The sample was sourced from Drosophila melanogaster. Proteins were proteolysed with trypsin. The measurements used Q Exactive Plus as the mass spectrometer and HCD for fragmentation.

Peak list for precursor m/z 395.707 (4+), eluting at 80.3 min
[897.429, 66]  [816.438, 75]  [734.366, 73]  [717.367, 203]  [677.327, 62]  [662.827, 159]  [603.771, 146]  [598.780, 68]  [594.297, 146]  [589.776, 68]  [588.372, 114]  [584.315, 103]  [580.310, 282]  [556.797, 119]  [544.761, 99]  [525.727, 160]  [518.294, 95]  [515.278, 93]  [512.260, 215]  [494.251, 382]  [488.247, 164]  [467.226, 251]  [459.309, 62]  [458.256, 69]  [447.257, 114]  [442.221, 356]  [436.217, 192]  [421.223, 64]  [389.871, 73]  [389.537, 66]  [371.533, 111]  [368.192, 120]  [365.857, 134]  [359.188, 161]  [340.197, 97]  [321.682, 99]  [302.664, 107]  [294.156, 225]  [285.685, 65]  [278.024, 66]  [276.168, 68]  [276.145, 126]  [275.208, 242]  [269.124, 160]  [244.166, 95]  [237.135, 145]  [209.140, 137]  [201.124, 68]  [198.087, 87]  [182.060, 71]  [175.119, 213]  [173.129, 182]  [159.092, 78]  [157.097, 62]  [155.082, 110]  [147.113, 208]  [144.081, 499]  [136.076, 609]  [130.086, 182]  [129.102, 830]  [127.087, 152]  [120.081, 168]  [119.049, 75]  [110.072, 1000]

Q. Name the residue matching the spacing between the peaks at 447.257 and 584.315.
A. The spacing comes out at 137.058. That corresponds to histidine (H), residue mass 137.059.

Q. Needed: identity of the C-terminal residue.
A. Lysine (K)

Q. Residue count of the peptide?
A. It contains 13 residues.

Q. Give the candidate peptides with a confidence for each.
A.
1) VGVHVC[Nethylmaleimide]LYHGDKK: firm, 99%

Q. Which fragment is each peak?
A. [(110.072, "immonium H"), (129.102, "a2"), (130.086, "y1-NH3"), (136.076, "immonium Y"), (147.113, "y1"), (157.097, "b2"), (209.140, "internal-VH-CO"), (237.135, "internal-VH"), (275.208, "y2"), (294.156, "internal-GVH"), (442.221, "y10(3+)"), (447.257, "y4"), (494.251, "y12(3+)"), (544.761, "y8(2+)"), (584.315, "y5"), (594.297, "y9(2+)"), (662.827, "y10(2+)")]

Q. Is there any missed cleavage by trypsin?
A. Count: 1. Location: after K12.

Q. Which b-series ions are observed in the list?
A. b2.